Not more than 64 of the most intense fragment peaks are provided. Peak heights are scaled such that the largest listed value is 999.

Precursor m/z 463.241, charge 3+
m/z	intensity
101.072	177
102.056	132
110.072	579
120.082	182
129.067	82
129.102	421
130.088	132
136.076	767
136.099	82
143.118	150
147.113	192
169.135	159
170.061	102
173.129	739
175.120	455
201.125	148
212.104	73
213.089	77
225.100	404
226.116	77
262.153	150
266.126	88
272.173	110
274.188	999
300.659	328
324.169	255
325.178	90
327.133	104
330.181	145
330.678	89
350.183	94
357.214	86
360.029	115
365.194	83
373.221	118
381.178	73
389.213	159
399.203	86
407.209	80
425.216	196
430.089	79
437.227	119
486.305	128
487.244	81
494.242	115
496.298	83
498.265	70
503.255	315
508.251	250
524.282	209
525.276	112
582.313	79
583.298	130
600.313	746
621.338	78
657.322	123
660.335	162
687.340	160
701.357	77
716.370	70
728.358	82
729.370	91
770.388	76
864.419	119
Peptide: SLSHVYTPNDVR (high, 99%)
Elemental formula: C60H94N18O20
Monoisotopic mass: 1386.6892 Da
Intensity explained: 58%
Bond coverage: 9 of 11
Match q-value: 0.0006
From protein: Beta-hexosaminidase subunit beta (HEXB, P07686)
Organism: Homo sapiens
Specificity: one end was not made by the enzyme
Residues the ladder does not order: S1-L2, S3-H4
Fragment annotation: 175.120 y1; 274.188 y2; 389.213 y3; 503.255 y4; 600.313 y5; 300.659 y5(2+); 701.357 y6; 864.419 y7; 201.125 b2; 425.216 b4; 524.282 b5; 687.340 b6; 407.209 b4-18; 770.388 b7-18; 173.129 a2; 212.104 int PN; 225.100 int SH; 324.169 int SHV; 327.133 int PND; 110.072 imm. H; 136.076 imm. Y

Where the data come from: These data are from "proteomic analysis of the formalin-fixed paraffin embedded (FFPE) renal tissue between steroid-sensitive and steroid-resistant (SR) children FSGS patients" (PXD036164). The analysed material came from Homo sapiens. Proteins were proteolysed with trypsin. Setup: Q Exactive HF, HCD.